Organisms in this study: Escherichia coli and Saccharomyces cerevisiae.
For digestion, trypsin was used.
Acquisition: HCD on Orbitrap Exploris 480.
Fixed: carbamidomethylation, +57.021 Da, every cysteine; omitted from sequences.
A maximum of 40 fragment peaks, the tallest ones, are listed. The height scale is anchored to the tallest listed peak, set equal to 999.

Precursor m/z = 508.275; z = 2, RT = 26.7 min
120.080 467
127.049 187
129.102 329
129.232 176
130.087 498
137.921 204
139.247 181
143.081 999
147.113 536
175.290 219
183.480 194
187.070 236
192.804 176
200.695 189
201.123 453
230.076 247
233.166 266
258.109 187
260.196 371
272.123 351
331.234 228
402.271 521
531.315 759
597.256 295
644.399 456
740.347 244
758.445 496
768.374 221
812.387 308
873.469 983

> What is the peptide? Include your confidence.
AADNLEAAIK
Reliability: 99%

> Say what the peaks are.
129.102 y1-H2O
130.087 y1-NH3
143.081 b2
147.113 y1
187.070 int AD
230.076 int DN
258.109 b3
260.196 y2
272.123 int EAA
331.234 y3
402.271 y4
531.315 y5
597.256 b6-NH3
644.399 y6
758.445 y7
873.469 y8

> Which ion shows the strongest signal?
For m/z 143.081, the assignment is b2: the first 2 residues (AA), charge 1+.

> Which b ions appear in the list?
b2 and b3.

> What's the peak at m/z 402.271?
That peak, m/z 402.271, is y4: the last 4 residues (AAIK), charge 1+.

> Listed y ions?
y1, y2, y3, y4, y5, y6, y7 and y8.